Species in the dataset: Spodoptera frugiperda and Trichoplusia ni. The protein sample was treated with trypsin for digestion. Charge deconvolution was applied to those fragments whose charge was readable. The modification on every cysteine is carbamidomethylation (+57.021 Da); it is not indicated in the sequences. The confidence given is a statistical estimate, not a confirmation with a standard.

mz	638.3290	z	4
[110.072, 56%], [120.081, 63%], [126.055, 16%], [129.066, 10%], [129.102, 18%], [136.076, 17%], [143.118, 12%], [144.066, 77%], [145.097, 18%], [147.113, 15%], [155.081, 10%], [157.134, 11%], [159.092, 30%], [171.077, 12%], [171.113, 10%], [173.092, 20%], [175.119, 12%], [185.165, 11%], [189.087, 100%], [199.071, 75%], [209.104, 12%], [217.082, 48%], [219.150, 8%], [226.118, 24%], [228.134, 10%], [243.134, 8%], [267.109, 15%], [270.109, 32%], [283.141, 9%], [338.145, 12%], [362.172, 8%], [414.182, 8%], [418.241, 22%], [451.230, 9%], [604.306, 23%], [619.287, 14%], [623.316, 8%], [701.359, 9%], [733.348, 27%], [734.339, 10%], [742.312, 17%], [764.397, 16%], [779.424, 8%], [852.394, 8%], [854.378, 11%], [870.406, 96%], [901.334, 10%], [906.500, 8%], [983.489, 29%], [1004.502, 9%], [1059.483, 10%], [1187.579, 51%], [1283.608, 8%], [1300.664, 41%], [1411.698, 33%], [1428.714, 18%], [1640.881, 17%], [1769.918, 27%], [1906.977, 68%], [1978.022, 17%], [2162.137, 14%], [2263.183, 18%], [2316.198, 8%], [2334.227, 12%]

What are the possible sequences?
DTATALAHELVQLGFIHEADRDK - very strong

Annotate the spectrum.
immonium H	110.07
immonium F	120.08
y1-H2O	129.10
LG-CO internal	143.12
TA-CO internal	145.10
y1	147.11
TA-H2O internal	155.08
LG internal	171.11
TA internal	173.09
a2	189.09
b2-H2O	199.07
AH internal	209.10
b2	217.08
VQ internal	228.13
EL internal	243.13
HE internal	267.11
b3-H2O	270.11
AHE internal	338.15
y3	418.24
LAHE internal	451.23
y5	604.31
y6	733.35
y13²⁺	764.40
y7-H2O	852.39
y7	870.41
y8	983.49
y10	1187.58
y11	1300.66
y12-NH3	1411.70
y12	1428.71
y14	1640.88
y15	1769.92
y16	1906.98
y17	1978.02
y19	2162.14
y20	2263.18
y21-H2O	2316.20
y21	2334.23

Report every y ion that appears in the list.
y1, y3, y5, y6, y7, y8, y10, y11, y12, y13, y14, y15, y16, y17, y19, y20 and y21.

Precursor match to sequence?
theoretical_mz=638.3291; error=-0.2 ppm.

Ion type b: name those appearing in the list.
b2.

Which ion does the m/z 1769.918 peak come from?
You are looking at y15 at m/z 1769.918, which corresponds to the last 15 residues (ELVQLGFIHEADRDK), charge 1+.